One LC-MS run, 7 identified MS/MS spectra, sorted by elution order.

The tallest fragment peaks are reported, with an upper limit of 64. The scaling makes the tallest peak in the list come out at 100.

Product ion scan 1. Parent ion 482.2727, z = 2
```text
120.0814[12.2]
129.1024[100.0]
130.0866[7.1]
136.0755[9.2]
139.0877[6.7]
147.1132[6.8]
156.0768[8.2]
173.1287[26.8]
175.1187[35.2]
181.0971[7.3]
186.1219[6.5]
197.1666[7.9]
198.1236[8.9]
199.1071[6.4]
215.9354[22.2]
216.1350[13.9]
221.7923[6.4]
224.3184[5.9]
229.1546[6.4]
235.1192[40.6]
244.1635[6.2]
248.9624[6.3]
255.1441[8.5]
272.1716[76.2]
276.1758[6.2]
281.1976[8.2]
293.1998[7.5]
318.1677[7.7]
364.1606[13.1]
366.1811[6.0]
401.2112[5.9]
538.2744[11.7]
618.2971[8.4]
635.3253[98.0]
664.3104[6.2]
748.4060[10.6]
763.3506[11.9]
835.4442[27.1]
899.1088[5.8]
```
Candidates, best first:
* KSIPHEPR	0.99
Modified residues: none
Elemental formula: C42H70N14O12
Calculated mass: 962.5298 Da
Share of listed intensity explained: 55%
Bonds covered: 7 of 7
What each peak is: y1 at 175.1187; y2 at 272.1716; y3 at 401.2112; y4 at 538.2744; y5 at 635.3253; y5^2 at 318.1677; y6 at 748.4060; y7 at 835.4442; b2 at 216.1350; y2-17 at 255.1441; y5-17 at 618.2971; b2-18 at 198.1236; b2-17 at 199.1071; int(PH) at 235.1192; int(PHE) at 364.1606

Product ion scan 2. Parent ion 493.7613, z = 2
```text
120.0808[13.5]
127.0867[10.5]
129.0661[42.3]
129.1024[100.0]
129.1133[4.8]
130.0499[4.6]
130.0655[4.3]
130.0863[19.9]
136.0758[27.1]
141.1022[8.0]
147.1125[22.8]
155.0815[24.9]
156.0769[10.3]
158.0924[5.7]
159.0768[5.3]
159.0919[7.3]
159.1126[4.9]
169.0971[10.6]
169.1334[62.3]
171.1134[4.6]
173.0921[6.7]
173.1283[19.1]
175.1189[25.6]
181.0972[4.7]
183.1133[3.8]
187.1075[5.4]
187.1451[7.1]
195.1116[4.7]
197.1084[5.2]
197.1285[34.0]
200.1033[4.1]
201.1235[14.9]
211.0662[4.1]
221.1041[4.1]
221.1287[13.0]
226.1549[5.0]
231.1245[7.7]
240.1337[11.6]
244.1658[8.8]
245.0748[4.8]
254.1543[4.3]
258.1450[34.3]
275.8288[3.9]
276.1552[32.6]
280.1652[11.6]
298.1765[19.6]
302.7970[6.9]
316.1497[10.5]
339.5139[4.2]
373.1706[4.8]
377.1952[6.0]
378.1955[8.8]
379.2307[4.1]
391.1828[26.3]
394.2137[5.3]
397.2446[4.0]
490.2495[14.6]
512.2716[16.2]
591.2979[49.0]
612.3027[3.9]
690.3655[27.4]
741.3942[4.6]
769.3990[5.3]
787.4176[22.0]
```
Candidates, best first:
* GAAPVTVDEK	0.99
Modified residues: none
Elemental formula: C42H71N11O16
Calculated mass: 985.5080 Da
Share of listed intensity explained: 52%
Bonds covered: 8 of 9
What each peak is: y1 at 147.1125; y2 at 276.1552; y3 at 391.1828; y4 at 490.2495; y5 at 591.2979; y6 at 690.3655; y7 at 787.4176; y7^2 at 394.2137; b2 at 129.0661; b3 at 200.1033; y1-18 at 129.1024; y1-17 at 130.0863; y2-18 at 258.1450; y3-18 at 373.1706; int(AAP) at 240.1337; int(PVT-18) at 280.1652; int(PVT) at 298.1765; int(TVD) at 316.1497; int(PVTV) at 397.2446; int(PVTVD) at 512.2716

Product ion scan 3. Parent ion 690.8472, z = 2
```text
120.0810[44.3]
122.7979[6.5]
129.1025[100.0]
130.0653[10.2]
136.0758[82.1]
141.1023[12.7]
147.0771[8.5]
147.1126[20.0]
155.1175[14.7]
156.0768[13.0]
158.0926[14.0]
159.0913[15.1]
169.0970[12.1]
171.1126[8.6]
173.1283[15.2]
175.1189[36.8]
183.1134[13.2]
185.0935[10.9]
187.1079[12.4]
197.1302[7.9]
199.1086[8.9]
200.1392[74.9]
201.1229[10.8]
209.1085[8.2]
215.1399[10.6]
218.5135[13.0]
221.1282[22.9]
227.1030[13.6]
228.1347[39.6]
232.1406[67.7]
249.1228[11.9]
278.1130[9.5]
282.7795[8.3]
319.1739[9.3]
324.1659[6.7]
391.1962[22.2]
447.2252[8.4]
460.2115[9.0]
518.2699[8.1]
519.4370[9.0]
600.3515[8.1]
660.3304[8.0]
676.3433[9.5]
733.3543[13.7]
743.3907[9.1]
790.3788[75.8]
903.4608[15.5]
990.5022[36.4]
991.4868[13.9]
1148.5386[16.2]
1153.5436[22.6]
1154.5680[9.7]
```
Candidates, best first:
* NLYSIGGSAAAGSGR	0.99
Modified residues: none
Elemental formula: C57H93N19O21
Calculated mass: 1379.6793 Da
Share of listed intensity explained: 56%
Bonds covered: 11 of 14
What each peak is: y1 at 175.1189; y2 at 232.1406; y3 at 319.1739; y5 at 447.2252; y6 at 518.2699; y8 at 676.3433; y9 at 733.3543; y10 at 790.3788; y11 at 903.4608; y12 at 990.5022; y13 at 1153.5436; b2 at 228.1347; b3 at 391.1962; y1-17 at 158.0926; b4-18 at 460.2115; a2 at 200.1392; int(IG) at 171.1126; int(SI-28) at 173.1283; int(SI-18) at 183.1134; int(SI) at 201.1229; imm Y at 136.0758

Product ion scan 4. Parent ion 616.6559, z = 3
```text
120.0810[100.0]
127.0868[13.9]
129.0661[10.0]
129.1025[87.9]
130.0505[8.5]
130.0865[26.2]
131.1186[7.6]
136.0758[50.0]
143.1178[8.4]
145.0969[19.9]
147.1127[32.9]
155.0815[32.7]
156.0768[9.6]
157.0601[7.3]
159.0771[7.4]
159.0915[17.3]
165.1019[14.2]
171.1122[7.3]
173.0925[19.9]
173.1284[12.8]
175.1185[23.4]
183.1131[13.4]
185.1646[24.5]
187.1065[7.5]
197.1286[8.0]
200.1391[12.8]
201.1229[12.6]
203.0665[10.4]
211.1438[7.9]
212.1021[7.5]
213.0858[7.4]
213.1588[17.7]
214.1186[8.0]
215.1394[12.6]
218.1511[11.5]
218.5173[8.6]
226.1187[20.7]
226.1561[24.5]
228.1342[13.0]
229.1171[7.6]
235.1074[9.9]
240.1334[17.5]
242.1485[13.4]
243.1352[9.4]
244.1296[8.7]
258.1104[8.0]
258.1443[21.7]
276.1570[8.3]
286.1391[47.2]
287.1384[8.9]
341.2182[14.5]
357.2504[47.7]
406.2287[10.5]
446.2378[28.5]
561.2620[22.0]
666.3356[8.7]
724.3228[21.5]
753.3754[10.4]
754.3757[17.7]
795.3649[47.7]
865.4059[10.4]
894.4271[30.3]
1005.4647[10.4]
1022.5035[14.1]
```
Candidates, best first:
* ATASGPKQQEALNYLEK	0.90
Modified residues: none
Elemental formula: C80H130N22O28
Calculated mass: 1846.9425 Da
Share of listed intensity explained: 27%
Bonds covered: 4 of 16
What each peak is: y1 at 147.1127; y2 at 276.1570; b2 at 173.0925; b3 at 244.1296; y1-18 at 129.1025; y1-17 at 130.0865; y2-18 at 258.1443; b2-18 at 155.0815; b3-18 at 226.1187; a2 at 145.0969; imm Y at 136.0758

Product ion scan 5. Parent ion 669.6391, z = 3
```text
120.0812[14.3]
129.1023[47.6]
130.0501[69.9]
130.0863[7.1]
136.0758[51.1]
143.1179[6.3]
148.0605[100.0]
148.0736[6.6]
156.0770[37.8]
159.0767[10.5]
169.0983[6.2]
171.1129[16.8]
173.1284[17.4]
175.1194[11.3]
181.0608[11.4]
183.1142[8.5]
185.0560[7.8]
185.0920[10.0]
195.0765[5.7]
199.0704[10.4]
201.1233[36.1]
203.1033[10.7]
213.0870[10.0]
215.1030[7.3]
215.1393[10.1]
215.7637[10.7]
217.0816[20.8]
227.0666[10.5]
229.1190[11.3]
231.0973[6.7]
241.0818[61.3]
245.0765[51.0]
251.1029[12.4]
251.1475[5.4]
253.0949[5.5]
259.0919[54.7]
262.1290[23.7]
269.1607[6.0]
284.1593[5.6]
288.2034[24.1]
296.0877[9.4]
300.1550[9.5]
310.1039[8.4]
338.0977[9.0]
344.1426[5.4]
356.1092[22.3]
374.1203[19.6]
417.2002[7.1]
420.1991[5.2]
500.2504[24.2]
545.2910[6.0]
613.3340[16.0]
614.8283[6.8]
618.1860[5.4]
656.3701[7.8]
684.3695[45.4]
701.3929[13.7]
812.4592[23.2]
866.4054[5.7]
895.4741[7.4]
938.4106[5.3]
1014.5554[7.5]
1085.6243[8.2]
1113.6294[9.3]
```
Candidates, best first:
* DLDRIAKTTVDEEEDEE	0.99
Modified residues: none
Elemental formula: C81H131N21O38
Calculated mass: 2005.8964 Da
Share of listed intensity explained: 39%
Bonds covered: 10 of 16
What each peak is: y1 at 148.0605; b2 at 229.1190; b3 at 344.1426; b4 at 500.2504; b5 at 613.3340; b6 at 684.3695; b7 at 812.4592; b9 at 1014.5554; b10 at 1113.6294; b11^2 at 614.8283; y1-18 at 130.0501; y2-18 at 259.0919; y3-18 at 374.1203; a2 at 201.1233; a6 at 656.3701; int(TTVD) at 417.2002

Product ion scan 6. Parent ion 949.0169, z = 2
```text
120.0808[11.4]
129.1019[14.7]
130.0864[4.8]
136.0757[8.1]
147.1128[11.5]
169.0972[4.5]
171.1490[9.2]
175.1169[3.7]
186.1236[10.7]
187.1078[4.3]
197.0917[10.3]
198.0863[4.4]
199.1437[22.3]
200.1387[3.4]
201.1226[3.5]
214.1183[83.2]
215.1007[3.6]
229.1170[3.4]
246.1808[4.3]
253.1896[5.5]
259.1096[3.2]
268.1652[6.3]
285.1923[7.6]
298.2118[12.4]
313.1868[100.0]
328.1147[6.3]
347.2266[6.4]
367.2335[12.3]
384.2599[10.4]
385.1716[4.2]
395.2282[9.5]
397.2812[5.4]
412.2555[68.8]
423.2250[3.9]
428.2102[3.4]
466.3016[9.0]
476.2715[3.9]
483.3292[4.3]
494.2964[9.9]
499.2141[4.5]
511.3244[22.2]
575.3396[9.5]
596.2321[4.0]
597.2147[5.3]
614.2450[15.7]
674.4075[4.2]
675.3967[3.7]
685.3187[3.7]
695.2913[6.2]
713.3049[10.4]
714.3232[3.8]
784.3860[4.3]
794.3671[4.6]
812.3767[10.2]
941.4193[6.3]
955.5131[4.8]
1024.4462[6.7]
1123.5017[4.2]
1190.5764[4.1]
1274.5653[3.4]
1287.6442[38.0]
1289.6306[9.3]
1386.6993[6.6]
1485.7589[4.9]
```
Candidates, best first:
* VNVVVVPGTENDVVETVK	0.99
Modified residues: none
Elemental formula: C83H141N21O29
Calculated mass: 1896.0204 Da
Share of listed intensity explained: 75%
Bonds covered: 11 of 17
What each peak is: y1 at 147.1128; y2 at 246.1808; y3 at 347.2266; y4 at 476.2715; y5 at 575.3396; y6 at 674.4075; y12 at 1287.6442; y13 at 1386.6993; b2 at 214.1183; b3 at 313.1868; b4 at 412.2555; b5 at 511.3244; y1-18 at 129.1019; y1-17 at 130.0864; b2-17 at 197.0917; b4-17 at 395.2282; b5-17 at 494.2964; a2 at 186.1236; a3 at 285.1923; a4 at 384.2599; a5 at 483.3292; int(VV-28) at 171.1490; int(DV-28) at 187.1078; int(VV) at 199.1437; int(TV) at 201.1226; int(DV) at 215.1007; int(VE) at 229.1170; int(VVV) at 298.2118; int(PGTE) at 385.1716; int(VVVV) at 397.2812; int(NDVV) at 428.2102; int(PGTEN) at 499.2141; int(PGTEND) at 614.2450

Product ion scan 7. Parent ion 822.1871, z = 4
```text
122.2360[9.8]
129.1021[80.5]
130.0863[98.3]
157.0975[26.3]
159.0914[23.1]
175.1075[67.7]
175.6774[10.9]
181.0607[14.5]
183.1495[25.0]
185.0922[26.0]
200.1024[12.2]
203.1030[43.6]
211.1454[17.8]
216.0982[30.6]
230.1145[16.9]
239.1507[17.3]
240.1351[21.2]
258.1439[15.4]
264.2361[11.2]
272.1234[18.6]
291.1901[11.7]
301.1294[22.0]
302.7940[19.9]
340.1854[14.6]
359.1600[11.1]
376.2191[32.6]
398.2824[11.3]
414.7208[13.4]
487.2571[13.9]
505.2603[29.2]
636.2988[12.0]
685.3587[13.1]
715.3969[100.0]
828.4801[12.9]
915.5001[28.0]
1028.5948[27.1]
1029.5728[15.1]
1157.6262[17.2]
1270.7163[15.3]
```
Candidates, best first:
* TTSQSEGVWNIKDLEAQKIELSLPIETQK	0.90
Modified residues: none
Elemental formula: C144H237N37O50
Calculated mass: 3284.7140 Da
Share of listed intensity explained: 81%
Bonds covered: 9 of 28
What each peak is: y3 at 376.2191; y4 at 505.2603; y6 at 715.3969; y7 at 828.4801; y8 at 915.5001; y9 at 1028.5948; y10 at 1157.6262; y11 at 1270.7163; b2 at 203.1030; y1-18 at 129.1021; y1-17 at 130.0863; y2-17 at 258.1439; y4-18 at 487.2571; b2-18 at 185.0922; b3-18 at 272.1234; a2 at 175.1075; int(GV) at 157.0975; int(LP-28) at 183.1495; int(AQ) at 200.1024; int(LP) at 211.1454; int(SQ) at 216.0982; int(TQ) at 230.1145; int(WN) at 301.1294; int(PIE) at 340.1854; imm W at 159.0914

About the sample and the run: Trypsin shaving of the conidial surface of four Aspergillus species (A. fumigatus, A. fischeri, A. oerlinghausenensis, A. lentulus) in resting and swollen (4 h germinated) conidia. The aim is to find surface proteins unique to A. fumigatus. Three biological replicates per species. The sample: material: conidial surface peptides (trypsin shaving); medium: potato dextrose agar. The protease used was trypsin. The peptides were measured on Q Exactive HF.